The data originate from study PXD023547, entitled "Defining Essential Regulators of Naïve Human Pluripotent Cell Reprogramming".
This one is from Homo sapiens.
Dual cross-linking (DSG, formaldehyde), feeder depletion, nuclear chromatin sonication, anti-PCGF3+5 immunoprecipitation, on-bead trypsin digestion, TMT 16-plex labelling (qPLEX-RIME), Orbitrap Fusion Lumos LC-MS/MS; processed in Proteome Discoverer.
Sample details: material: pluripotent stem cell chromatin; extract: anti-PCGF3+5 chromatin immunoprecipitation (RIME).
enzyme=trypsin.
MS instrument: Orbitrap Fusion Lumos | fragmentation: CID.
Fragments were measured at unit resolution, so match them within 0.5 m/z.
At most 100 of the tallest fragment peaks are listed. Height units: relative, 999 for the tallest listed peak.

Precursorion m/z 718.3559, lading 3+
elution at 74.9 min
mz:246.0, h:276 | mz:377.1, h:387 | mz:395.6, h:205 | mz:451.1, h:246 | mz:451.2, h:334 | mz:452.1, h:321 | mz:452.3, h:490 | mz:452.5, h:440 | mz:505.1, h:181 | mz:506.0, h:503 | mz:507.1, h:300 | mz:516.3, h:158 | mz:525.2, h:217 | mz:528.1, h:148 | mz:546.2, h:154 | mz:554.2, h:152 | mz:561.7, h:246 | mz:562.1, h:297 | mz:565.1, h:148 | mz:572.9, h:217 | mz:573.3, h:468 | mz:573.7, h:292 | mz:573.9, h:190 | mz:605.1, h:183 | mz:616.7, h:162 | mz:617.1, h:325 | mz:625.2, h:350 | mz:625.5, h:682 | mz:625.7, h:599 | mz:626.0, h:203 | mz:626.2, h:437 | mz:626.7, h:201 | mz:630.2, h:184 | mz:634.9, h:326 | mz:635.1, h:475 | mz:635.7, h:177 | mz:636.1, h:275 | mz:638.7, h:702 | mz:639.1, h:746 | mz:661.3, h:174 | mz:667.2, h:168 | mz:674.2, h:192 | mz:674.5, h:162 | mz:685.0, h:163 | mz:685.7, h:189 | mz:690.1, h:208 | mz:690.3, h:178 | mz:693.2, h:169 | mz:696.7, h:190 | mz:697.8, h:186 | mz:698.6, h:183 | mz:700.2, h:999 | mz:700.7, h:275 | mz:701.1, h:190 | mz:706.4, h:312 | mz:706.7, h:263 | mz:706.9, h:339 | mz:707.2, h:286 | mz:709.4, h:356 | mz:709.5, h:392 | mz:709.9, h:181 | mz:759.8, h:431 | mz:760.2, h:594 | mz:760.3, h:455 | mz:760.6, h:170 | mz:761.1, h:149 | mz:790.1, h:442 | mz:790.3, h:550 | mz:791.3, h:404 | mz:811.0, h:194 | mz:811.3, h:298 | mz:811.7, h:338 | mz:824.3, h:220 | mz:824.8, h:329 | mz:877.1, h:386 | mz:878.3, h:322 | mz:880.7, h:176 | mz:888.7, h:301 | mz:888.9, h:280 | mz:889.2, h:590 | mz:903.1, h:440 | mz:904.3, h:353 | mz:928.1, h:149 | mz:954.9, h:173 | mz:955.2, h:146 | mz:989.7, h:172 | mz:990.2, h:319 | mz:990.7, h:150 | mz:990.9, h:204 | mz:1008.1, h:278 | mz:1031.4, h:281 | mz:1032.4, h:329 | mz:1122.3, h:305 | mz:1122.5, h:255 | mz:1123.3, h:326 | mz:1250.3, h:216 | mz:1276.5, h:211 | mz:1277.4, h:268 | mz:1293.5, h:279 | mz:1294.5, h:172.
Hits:
* [TMTpro]-LQDEIQNMK[Glutaryl]EEMAR: fairly confident, 90%
Molecular formula: C83[13C]7H150N22[15N]2O32S2
Theoretical neutral mass: 2152.0465 Da
Mass error: -0.3 ppm
Matched intensity: 30%
Backbone bonds with an ion: 12 of 13
Protein match: Vimentin (VIM, P08670)
Measured neutral mass: 2152.046 Da
Peaks accounted for: b8++ (639.1), y9++ (625.5), b9++ (760.2), b11++ (889.2), b4 (790.3), y4 (506.0), y5 (635.1), b7++ (573.3), b5 (903.1), y3 (377.1), y6 (877.1), b10++ (824.8), b13++ (990.2), y8 (1122.3), y8++ (562.1), b6 (1031.4), y7 (1008.1), y2 (246.0), y9 (1250.3), b8 (1276.5), b3 (661.3), b2 (546.2), b2-H2O (528.1)